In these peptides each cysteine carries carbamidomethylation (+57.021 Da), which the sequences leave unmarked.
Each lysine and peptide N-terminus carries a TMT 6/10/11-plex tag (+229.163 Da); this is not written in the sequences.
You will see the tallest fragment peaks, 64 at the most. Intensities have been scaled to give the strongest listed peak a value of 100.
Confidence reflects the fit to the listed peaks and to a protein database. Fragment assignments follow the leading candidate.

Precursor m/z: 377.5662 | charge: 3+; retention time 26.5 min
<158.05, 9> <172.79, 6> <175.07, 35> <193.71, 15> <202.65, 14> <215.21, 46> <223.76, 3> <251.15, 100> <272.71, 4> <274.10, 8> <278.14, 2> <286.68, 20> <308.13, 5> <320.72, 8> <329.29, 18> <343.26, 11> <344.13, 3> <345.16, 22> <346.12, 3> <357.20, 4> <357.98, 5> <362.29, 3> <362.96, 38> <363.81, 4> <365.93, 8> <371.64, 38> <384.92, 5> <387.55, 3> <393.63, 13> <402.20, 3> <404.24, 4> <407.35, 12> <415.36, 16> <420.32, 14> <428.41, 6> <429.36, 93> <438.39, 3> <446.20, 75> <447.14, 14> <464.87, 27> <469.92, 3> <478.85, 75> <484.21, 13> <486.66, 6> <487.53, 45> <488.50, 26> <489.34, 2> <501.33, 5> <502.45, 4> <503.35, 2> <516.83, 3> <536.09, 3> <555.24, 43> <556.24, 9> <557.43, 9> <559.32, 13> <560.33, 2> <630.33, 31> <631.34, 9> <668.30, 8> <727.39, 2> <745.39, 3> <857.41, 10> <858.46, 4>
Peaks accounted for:
175.07	y1 +R
274.10	y2 +V
345.16	y3 +A
446.20	y4 +T
223.76	y4^2
559.32	y5 +I
630.33	y6 +A
745.39	y7 +D
193.71	b1^2 +R
501.33	b2 +D
251.15	b2^2
286.68	b3^2 +A
343.26	b4^2 +I
393.63	b5^2 +T
857.41	b6 +A
429.36	b6^2
478.85	b7^2 +V
158.05	y1-NH3
727.39	y7-H2O
484.21	b2-NH3
555.24	b3-NH3
668.30	b4-NH3
420.32	b6-H2O^2
371.64	p-H2O^3
447.14	y4 isotope
556.24	b3-NH3 isotope
560.33	y5 isotope
631.34	y6 isotope
858.46	b6 isotope
Proposed peptides:
1. RDAITAVR - firm
Formula: C45[13C]4H88N15[15N]O14
Precursor mass error: -0.2 ppm
Cleavages seen: 7 of 7
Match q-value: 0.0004
Protein: Collagen alpha-3(VI) chain (Col6a3, E9PWQ3)
Order not shown by the fragments: none

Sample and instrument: Source organism: Mus musculus. Enzyme: trypsin. Note that the data were acquired on Orbitrap Fusion Lumos with CID fragmentation. Fragment masses are of low resolution, good to about 0.5 m/z.